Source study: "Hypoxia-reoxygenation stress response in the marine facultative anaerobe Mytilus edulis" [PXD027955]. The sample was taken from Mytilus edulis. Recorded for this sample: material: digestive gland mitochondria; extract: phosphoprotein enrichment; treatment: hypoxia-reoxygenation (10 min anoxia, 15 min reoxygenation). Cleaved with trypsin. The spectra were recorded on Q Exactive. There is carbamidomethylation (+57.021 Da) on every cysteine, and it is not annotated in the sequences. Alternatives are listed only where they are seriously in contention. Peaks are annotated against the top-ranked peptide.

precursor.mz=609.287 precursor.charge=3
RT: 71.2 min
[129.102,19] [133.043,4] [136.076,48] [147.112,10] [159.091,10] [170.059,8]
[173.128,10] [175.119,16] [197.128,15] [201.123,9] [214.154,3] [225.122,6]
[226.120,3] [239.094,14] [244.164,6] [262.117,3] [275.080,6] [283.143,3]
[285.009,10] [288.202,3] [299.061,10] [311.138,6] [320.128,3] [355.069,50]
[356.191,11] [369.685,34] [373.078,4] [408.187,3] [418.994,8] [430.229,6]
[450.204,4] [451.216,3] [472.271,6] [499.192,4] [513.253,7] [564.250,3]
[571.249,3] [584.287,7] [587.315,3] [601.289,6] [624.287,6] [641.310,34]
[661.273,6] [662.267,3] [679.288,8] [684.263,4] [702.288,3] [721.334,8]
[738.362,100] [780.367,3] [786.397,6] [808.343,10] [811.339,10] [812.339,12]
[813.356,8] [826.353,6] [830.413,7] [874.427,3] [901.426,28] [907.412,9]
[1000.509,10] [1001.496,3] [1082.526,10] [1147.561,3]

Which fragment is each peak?
y1 175.119; y4 513.253; y5 584.287; y6 641.310; y7 738.362; y7(2+) 369.685; y8 901.426; y8(2+) 451.216; y10 1147.561; b4 356.191; b6 679.288; b7 826.353; y6-NH3 624.287; y7-NH3 721.334; b2-NH3 225.122; b5-NH3 499.192; b6-H2O 661.273; b6-NH3 662.267; b7-H2O 808.343; b8-H2O 907.412; a2 214.154; int(PGA) 226.120; int(GGC) 275.080; int(YF-CO) 283.143; int(YF) 311.138; int(PGASHN) 564.250; Imm-C(cam) 133.043; Imm-Y 136.076

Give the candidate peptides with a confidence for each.
QLGGCYFVYPGASHNR
Confidence: 99%

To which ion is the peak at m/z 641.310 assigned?
mz=641.310; ion=y6; description=the last 6 residues (GASHNR), charge 1+

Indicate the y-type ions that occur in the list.
y1, y4, y5, y6, y7, y8 and y10.

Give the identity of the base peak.
The peak at m/z 738.362 is y7: the last 7 residues (PGASHNR), charge 1+.